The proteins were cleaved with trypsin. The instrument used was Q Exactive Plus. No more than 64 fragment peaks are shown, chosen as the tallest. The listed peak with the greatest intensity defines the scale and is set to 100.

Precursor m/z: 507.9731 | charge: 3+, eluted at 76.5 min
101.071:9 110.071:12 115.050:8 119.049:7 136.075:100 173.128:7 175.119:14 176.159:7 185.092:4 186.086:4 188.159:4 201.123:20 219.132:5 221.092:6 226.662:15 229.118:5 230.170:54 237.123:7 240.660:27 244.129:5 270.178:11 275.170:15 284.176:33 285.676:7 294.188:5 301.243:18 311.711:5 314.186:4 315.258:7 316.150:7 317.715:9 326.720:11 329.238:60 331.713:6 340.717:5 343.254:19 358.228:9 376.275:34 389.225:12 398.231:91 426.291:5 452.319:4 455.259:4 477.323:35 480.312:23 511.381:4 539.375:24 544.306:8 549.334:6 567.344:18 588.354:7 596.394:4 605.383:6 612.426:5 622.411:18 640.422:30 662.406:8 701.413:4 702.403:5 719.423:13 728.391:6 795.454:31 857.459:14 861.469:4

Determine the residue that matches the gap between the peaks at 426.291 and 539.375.
The spacing of 113.084 matches leucine or isoleucine (L/I), whose residue mass is 113.084.

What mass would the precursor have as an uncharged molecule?
Subtract 1.00728 from the m/z and multiply the result by 3: 1520.897 Da.

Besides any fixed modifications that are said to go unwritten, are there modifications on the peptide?
Yes, the peptide carries a TMT 6/10/11-plex tag on the N-terminus and a TMT 6/10/11-plex tag on K10.

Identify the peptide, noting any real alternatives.
(+229.16)-VPLTYGGQTK(+229.16) [almost certain]

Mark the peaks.
101.07 immonium Q, 136.08 immonium Y, 230.17 cleaved tag, 294.19 y3-H2O 2+, 301.24 a1, 329.24 b1, 376.28 y1, 426.29 b2, 477.32 y2, 511.38 a3, 539.38 b3, 588.35 y3-NH3, 605.38 y3, 612.43 a4, 622.41 b4-H2O, 640.42 b4, 662.41 y4, 701.41 y5-H2O, 702.40 y5-NH3, 719.42 y5

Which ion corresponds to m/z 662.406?
The ion y4 gives the peak at m/z 662.406; it corresponds to the last 4 residues (GQTK), charge 1+.

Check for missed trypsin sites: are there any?
Missed cleavages: none.

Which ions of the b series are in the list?
b1, b2, b3 and b4.